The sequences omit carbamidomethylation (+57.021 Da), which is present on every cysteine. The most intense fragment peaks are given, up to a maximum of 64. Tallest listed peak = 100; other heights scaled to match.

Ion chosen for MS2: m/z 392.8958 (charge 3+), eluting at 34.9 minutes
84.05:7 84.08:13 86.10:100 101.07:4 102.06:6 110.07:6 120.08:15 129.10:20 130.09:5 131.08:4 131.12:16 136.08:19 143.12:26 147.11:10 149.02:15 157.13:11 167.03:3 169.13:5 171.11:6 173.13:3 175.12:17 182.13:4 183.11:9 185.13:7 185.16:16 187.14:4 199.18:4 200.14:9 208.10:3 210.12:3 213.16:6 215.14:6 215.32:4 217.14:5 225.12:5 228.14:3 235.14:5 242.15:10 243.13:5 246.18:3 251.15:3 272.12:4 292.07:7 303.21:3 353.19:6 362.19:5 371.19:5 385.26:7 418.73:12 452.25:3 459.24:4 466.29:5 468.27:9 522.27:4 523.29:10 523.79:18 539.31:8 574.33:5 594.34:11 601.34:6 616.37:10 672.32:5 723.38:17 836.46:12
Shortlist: {"LQVLEQYRK": "99%"}
Monoisotopic mass: 1175.6663 Da | Share of listed intensity explained: 59% | Bond coverage: 6 of 8 | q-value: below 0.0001
Peak annotations:
* 147.11 = y1
* 303.21 = y2
* 594.34 = y4
* 723.38 = y5
* 362.19 = y5²⁺
* 836.46 = y6
* 418.73 = y6²⁺
* 468.27 = y7²⁺
* 242.15 = b2
* 129.10 = y1-H2O
* 130.09 = y1-NH3
* 353.19 = y5-H2O²⁺
* 523.29 = y8-H2O²⁺
* 523.79 = y8-NH3²⁺
* 225.12 = b2-NH3
* 185.16 = VL-CO internal
* 200.14 = QV-CO internal
* 213.16 = VL internal
* 215.14 = LE-CO internal
* 228.14 = QV internal
* 243.13 = LE internal
* 371.19 = LEQ internal
* 84.05 = E-H2O immonium
* 84.08 = K-NH3 immonium
* 86.10 = L/I immonium
* 101.07 = Q immonium
* 102.06 = E immonium
* 136.08 = Y immonium

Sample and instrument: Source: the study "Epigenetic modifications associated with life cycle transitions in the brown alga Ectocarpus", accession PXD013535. Sample species: Ectocarpus siliculosus. Conditions of this sample: strain: Ec32; material: histones from isolated nuclei; extract: acid-extracted histones, SDS-PAGE gel band, protease digest. The proteins had been digested by trypsin. Instrument: Q Exactive HF-X (fragmentation by HCD).